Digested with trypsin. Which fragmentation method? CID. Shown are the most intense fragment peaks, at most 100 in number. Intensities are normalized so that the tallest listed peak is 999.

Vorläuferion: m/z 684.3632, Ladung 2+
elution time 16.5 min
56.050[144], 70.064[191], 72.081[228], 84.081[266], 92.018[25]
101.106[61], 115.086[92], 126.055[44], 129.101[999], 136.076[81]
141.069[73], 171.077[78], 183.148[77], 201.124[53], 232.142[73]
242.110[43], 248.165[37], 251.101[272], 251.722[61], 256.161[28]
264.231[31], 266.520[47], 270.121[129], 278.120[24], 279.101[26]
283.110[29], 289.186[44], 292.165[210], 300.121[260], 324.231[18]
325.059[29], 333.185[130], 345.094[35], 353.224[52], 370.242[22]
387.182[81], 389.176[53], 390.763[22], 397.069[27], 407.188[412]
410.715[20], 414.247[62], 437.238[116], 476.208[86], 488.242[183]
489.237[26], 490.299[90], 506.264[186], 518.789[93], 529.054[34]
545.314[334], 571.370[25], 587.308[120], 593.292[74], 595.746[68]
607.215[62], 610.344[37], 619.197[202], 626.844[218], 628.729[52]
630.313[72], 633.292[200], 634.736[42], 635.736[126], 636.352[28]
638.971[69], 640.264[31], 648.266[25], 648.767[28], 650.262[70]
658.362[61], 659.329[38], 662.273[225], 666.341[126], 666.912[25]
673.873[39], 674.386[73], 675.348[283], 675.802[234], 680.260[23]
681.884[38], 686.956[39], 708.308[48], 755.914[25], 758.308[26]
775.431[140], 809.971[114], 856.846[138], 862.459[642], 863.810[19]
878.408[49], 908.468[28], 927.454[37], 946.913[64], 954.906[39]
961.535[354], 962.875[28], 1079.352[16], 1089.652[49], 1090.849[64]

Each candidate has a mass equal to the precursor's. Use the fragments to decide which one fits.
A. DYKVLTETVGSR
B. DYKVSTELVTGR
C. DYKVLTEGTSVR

B, peptide DYKVSTELVTGR.

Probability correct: 0.99
Fragment annotation:
V immonium	72.081
K-NH3 immonium	84.081
K immonium	101.106
Y immonium	136.076
y2	232.142
a2	251.101
b2	279.101
y3	333.185
b3-H2O	389.176
b3	407.188
y4-H2O	414.247
b4-H2O	488.242
b4-NH3	489.237
b4	506.264
y10 2+	545.314
b5	593.292
y11 2+	626.844
y6	674.386
prec-H2O 2+	675.348
y7	775.431
y8	862.459
y9	961.535